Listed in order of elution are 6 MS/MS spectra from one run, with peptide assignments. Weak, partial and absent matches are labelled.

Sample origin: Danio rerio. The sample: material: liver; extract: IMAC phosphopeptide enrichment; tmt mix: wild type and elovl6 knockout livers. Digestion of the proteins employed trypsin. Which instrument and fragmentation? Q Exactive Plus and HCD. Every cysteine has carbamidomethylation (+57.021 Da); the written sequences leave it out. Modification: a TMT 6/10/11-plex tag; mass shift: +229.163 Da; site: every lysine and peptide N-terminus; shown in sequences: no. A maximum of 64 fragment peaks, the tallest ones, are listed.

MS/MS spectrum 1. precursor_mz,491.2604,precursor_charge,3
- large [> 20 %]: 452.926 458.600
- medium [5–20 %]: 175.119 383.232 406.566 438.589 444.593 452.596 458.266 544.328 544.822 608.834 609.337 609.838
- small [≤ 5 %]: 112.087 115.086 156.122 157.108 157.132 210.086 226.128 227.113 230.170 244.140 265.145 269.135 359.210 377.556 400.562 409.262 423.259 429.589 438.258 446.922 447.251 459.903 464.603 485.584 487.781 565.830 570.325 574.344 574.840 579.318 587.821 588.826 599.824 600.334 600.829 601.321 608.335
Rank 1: EKEERS(ph)R (70%)
Assignments:
112.087	immonium R-NH3
157.108	y1-H2O
175.119	y1
230.170	intact tag
244.140	y2-H3PO4
265.145	y4-H3PO4^2
359.210	b1
423.259	b3^2
458.600	precursor-H3PO4^3
485.584	precursor-NH3^3
487.781	b4^2
565.830	b5^2
600.334	b6-H3PO4^2

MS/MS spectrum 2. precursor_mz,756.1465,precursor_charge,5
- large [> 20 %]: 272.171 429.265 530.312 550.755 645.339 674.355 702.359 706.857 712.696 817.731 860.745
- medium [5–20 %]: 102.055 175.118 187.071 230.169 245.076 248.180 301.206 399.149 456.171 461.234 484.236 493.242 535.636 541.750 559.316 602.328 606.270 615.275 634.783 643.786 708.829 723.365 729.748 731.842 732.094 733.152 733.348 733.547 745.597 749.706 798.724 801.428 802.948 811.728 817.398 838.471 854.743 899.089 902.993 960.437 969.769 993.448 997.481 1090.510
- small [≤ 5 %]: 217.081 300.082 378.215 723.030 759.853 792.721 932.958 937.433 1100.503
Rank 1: AQTNGVS(ph)DDEGEEDSEEAGSSKKEEEPR (55%); else AQTNGVSDDEGEEDS(ph)EEAGSSKKEEEPR (30%)
Localization is not certain.
Assignments (best match):
102.055	immonium E
175.118	y1
187.071	int EG
217.081	int SE
230.169	intact tag
245.076	int DE
272.171	y2
301.206	b1
429.265	b2
530.312	b3
535.636	y10^3
559.316	y11^3
602.328	y12^3
645.339	y13^3
674.355	y14^3
712.696	y15^3
798.724	y17^3
802.948	y10^2
817.731	y18^3
838.471	y11^2
860.745	y19^3
899.089	y20^3
902.993	y12^2
937.433	y21^3

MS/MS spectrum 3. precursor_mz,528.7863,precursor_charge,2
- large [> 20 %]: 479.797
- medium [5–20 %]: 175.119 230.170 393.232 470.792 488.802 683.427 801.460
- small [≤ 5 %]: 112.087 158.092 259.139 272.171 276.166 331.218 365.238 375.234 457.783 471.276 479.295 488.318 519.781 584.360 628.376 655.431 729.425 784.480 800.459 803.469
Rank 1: TAS(ph)LVTR (98%)
Assignments:
112.087	immonium R-NH3
158.092	y1-NH3
175.119	y1
230.170	intact tag
259.139	y2-NH3
276.166	y2
331.218	b1
375.234	y3
471.276	b3-H3PO4
479.797	precursor-H3PO4^2
488.318	y4
519.781	precursor-H2O^2
584.360	b4-H3PO4
628.376	y6-H3PO4
683.427	b5-H3PO4
784.480	b6-H3PO4

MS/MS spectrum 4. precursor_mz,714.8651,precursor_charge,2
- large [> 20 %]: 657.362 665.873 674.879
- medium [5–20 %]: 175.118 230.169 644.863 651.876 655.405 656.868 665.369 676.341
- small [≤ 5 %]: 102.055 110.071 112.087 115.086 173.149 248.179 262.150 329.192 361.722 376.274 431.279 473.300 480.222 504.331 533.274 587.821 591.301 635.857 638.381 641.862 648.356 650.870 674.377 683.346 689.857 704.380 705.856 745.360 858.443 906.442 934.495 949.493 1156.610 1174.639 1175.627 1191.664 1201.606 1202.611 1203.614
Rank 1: SRLS(ph)PVSMSR (99%)
Assignments:
112.087	immonium R-NH3
175.118	y1
230.169	intact tag
262.150	y2
473.300	b2
480.222	y4
655.405	b4-H3PO4
665.873	precursor-H3PO4^2
676.341	y6
705.856	precursor-H2O^2
745.360	y7-H3PO4
858.443	y8-H3PO4
949.493	b6

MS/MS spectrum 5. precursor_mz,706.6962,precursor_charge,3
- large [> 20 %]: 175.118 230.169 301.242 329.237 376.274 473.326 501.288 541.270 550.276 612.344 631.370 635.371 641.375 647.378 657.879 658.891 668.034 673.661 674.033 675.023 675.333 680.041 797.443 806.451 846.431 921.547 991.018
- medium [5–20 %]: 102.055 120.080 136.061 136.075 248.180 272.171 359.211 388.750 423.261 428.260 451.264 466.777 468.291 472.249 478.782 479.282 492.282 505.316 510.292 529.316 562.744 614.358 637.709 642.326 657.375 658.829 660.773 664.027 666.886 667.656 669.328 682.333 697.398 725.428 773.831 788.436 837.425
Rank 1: VPPPRS(ph)SS(ph)PVIGSPPVR (90%)
Assignments:
175.118	y1
230.169	intact tag
301.242	a1
329.237	b1
388.750	b5^2
423.261	b6-H3PO4^2
451.264	y4-NH3
466.777	b7-H3PO4^2
468.291	y4
472.249	b6^2
550.276	b8-H3PO4^2
612.344	y6
674.033	precursor-H3PO4^3
725.428	y7
846.431	y16-H3PO4^2
921.547	y9

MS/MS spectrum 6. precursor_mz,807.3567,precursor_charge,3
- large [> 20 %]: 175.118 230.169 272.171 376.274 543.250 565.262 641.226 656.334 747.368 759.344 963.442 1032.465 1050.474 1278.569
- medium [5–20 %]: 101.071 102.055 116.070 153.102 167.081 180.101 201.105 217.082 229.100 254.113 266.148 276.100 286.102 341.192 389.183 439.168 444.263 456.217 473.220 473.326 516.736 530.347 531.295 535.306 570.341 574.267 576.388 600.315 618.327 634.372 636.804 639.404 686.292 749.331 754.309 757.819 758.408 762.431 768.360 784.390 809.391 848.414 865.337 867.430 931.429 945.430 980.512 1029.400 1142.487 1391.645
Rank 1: VDSSETDSPMLM(ox)QISDS(ph)PR (99%)
Assignments:
101.071	immonium Q
102.055	immonium E
175.118	y1
201.105	int PM-CO
217.082	int SE
229.100	int PM
230.169	intact tag
272.171	y2
276.100	int M(ox)Q
341.192	y3-H3PO4
389.183	int LM(ox)Q
439.168	y3
444.263	b2
456.217	y4-H3PO4
531.295	b3
543.250	y5-H3PO4
600.315	b4-H2O
618.327	b4
636.804	y11-H3PO4^2
641.226	y5
656.334	y6-H3PO4
747.368	b5
754.309	y6
784.390	y7-H3PO4
848.414	b6
865.337	y7-NH3
931.429	y8-H3PO4
945.430	b7-H2O
963.442	b7
1029.400	y8
1032.465	b8-H2O
1050.474	b8
1142.487	y9
1278.569	b10
1391.645	b11